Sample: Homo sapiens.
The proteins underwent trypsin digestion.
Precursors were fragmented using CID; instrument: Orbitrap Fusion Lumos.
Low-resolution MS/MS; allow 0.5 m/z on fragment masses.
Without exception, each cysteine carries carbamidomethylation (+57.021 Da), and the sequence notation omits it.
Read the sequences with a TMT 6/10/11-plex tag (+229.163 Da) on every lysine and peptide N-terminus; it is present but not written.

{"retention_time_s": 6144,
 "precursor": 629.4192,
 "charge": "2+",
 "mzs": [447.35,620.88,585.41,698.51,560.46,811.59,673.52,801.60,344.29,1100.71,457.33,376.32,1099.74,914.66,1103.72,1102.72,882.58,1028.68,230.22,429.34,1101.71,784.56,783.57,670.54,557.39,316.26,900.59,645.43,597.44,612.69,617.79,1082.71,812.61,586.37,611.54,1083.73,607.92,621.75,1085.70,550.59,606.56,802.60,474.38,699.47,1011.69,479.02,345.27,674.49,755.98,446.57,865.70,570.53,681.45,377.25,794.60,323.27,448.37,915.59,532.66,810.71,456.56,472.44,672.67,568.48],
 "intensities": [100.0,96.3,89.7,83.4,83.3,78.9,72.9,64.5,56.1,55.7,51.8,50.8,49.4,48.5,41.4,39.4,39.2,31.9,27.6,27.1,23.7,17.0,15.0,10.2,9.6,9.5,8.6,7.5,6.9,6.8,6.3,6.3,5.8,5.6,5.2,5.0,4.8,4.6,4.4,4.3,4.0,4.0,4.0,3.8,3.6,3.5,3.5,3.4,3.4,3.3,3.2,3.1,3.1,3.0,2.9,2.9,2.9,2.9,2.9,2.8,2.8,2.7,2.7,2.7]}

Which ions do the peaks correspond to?
mz,ion
447.35,y2
585.41,b3
698.51,b4
560.46,y3
811.59,b5
673.52,y4
801.60,y5
344.29,b1
457.33,b2
376.32,y1
914.66,y6
882.58,b6
429.34,a2 or y2-H2O
784.56,y5-NH3
783.57,a5 or y5-H2O
670.54,a4
557.39,a3
316.26,a1
812.61,b5 iso1
586.37,b3 iso1
802.60,y5 iso1
699.47,b4 iso1
674.49,y4 iso1
681.45,b4-NH3
377.25,y1 iso1
794.60,b5-NH3
448.37,y2 iso1
915.59,y6 iso1
568.48,b3-NH3

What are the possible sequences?
NLQLIAK
ID confidence: 99%
Could also be: none

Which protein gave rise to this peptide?
Multifunctional protein CAD (CAD, P27708), residues 1200 to 1206.

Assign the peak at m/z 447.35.
At m/z 447.35 the ion is y2, which denotes the last 2 residues (AK), charge 1+.